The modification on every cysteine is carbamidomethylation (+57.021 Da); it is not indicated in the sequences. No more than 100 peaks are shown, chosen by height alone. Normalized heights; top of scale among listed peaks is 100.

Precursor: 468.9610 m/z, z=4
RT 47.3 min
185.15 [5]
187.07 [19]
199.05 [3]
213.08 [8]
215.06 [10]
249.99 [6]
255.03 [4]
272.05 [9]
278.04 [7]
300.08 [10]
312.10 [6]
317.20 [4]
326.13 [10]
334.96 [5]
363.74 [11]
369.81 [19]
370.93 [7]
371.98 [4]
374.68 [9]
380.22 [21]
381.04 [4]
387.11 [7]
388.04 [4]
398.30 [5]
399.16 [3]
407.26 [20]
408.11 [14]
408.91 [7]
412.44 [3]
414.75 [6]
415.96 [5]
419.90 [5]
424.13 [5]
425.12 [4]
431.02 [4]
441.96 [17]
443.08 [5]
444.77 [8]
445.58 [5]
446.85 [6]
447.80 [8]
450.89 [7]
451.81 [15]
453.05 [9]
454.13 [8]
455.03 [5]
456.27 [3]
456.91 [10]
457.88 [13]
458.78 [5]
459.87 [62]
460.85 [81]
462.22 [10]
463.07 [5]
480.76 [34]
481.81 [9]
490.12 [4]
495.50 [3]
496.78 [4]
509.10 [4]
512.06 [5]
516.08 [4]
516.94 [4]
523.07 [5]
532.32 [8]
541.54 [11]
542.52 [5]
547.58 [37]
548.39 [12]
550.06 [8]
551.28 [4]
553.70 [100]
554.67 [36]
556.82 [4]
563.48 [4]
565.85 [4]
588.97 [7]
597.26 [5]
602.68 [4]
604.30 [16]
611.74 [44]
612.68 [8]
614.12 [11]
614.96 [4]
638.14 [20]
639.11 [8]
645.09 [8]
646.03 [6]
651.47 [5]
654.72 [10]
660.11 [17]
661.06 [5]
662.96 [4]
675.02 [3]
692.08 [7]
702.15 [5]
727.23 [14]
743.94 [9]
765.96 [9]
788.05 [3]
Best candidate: TIGDYTDFFSSM[Oxidation]HHAK (confidence 0.85); TIGDYTDFFSSMHH[Oxidation]AK (confidence 0.10); TIGDYTDFFSSMH[Oxidation]HAK (confidence 0.05)
Localization is not certain.
Modifications: oxidation on M12 | Mass error: +0.0 ppm | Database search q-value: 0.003 | Neutral mass: 1871.815 Da | Cleavage: one end was not made by the enzyme
Fragment matches (top candidate): 553.70 y14+++ | 611.74 y10++ | 480.76 y8++ | 407.26 y7++ | 187.07 a2+ | 215.06 b2+ | 743.94 y12++ | 272.05 b3+ | 387.11 b4+

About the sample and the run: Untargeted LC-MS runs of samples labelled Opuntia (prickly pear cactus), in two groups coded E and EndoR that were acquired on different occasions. Enzymatic digestion was performed using trypsin. The technique used to fragment the peptides was CID. The fragment scans are low resolution (about ±0.5 m/z).